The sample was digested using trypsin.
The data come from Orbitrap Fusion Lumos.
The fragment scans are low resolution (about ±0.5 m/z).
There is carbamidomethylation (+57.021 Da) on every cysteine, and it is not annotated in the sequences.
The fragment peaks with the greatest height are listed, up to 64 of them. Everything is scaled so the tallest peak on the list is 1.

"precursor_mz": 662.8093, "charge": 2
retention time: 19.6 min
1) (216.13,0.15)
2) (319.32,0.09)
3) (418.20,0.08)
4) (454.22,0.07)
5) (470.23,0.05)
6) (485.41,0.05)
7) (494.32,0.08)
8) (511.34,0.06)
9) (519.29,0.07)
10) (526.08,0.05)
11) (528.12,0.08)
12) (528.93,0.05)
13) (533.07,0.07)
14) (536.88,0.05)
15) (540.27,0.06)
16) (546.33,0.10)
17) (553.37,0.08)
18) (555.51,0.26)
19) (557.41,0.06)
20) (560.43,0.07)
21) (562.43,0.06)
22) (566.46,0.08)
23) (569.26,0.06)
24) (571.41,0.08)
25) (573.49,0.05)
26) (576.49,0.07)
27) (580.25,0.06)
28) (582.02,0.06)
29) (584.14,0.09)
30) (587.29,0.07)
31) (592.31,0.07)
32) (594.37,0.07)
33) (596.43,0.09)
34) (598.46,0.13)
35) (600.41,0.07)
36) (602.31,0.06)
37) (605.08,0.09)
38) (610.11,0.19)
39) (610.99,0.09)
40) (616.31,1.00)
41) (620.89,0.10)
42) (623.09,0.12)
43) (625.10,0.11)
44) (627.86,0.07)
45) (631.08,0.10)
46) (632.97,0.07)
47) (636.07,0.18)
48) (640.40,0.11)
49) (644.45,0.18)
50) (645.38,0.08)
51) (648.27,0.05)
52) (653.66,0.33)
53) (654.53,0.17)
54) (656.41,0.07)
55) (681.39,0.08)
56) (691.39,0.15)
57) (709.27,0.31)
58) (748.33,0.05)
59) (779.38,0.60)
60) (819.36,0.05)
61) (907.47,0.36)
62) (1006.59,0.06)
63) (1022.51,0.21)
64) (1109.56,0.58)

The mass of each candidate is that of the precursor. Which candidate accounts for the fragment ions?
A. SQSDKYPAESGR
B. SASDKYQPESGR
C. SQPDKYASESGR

Pick A, SQSDKYPAESGR.

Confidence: 99%
Peak annotations:
- 216.13: b2
- 319.32: y3
- 418.20: b4
- 454.22: y8²⁺
- 519.29: y5
- 528.12: b5-H2O
- 546.33: b5
- 555.51: y10²⁺
- 616.31: y6
- 653.66: prec-H2O²⁺
- 681.39: a6
- 691.39: b6-H2O
- 709.27: b6
- 779.38: y7
- 907.47: y8
- 1006.59: b9
- 1022.51: y9
- 1109.56: y10